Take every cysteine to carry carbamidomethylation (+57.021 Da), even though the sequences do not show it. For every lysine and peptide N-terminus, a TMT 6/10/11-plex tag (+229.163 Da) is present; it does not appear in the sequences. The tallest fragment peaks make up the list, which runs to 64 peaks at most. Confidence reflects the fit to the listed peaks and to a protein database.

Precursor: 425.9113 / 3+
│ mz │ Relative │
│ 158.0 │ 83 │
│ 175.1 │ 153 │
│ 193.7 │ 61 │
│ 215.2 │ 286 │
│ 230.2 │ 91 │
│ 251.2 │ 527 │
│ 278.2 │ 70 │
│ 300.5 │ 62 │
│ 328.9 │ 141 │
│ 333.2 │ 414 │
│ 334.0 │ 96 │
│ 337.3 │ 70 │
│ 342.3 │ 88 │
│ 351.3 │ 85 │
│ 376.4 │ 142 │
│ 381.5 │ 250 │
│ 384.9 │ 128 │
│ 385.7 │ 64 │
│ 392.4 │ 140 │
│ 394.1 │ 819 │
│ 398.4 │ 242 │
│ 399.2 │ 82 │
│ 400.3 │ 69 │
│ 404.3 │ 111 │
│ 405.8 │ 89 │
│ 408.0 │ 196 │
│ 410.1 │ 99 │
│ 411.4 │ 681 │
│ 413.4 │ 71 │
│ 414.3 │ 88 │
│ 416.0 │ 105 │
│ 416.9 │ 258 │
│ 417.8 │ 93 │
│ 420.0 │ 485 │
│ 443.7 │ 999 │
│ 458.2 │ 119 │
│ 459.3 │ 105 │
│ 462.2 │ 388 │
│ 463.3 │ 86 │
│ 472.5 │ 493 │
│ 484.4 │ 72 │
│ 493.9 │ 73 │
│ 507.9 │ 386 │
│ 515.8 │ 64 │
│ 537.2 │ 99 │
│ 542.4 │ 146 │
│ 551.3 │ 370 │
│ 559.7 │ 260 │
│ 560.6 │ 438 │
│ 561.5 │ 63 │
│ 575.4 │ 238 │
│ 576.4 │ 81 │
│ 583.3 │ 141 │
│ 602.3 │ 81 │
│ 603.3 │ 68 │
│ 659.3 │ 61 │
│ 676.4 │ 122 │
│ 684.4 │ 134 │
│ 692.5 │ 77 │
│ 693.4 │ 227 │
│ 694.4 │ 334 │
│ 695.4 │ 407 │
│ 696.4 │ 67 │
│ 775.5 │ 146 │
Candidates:
1. RDVTLEASR, 99%
Modifications: only the fixed ones | Chemical formula: C50[13C]4H95N16[15N]O18 | Mass error: -1.9 ppm | Explained intensity: 37% | Bond coverage: 8 of 8 | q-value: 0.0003 | Order not fixed by the main ion series: none
Ions assigned: {"175.1": "y1 +R", "333.2": "y3 +AS", "462.2": "y4 +E", "575.4": "y5 +L", "676.4": "y6 +T", "775.5": "y7 +V", "193.7": "b1++ +R", "251.2": "b2++ +D", "351.3": "b4++ +VT", "408.0": "b5++ +L", "472.5": "b6++ +E", "507.9": "b7++ +A", "551.3": "b8++ +S", "484.4": "b2-NH3", "583.3": "b3-NH3", "342.3": "b4-H2O++", "542.4": "b8-H2O++", "420.0": "prec-H2O+++", "463.3": "y4 M+1", "576.4": "y5 M+1"}

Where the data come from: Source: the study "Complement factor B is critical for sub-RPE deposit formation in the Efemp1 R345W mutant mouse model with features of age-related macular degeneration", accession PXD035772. The analysed material came from Mus musculus. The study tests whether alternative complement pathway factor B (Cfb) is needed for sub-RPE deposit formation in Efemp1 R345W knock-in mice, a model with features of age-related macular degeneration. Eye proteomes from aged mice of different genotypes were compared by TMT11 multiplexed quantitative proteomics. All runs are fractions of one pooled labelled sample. Peptides were produced with trypsin as the protease. The measurements used Orbitrap Fusion Lumos as the mass spectrometer and CID for fragmentation. Fragment m/z values are accurate only to about 0.5.